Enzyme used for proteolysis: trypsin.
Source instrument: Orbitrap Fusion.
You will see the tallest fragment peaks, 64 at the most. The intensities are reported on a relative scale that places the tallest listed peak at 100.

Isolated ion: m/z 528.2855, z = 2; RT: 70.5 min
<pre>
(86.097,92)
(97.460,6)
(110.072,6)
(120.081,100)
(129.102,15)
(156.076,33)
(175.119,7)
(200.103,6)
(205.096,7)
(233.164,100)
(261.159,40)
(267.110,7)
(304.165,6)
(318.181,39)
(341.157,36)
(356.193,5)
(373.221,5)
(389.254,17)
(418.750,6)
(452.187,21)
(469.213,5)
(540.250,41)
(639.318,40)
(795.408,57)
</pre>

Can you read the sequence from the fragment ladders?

For precursor m/z 528.2855 and charge 2+: neutral mass 1054.556 Da.

Start at 19.018 (water plus a proton) and follow the y series from the C-terminus:
y1 156.076: +137.058 = H
y3 341.157: +185.081 = a gap that could be A + N, or G + Q
y4 469.213: +128.056 = Q
y5 540.250: +71.037 = A
y6 639.318: +99.068 = V
y 795.408: +156.090 = a gap that could be R, or G + V
Beyond the last y ion, up to the whole peptide (MH+): 260.16 = a gap that could be F + L/I

With a proton (1.007) as the starting point, the b ladder from the N-terminus reads:
b2 261.159: +260.152 = a gap that could be F + L/I
b3 318.181: +57.022 = G

The complement of y 639.318 lies 99.07 from b 318.181: V

Together the steps give [gap 260.152]GVVAQ[gap 185.081]H, with each open stretch written as its mass.

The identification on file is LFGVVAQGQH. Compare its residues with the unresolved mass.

Gap 260.152 -> LF (260.152)
Gap 185.081 -> GQ (185.080)
Peptide mass: 1054.556 Da (calculated).

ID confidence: 99%
Fragment annotation:
mz,ion
156.076,y1
341.157,y3
469.213,y4
540.250,y5
639.318,y6
795.408,y8
261.159,b2
318.181,b3
267.110,y2-NH3
452.187,y4-NH3
233.164,a2
200.103,internal AQ
205.096,internal FG
304.165,internal FGV
356.193,internal VAQG
86.097,L/I immonium
110.072,H immonium
120.081,F immonium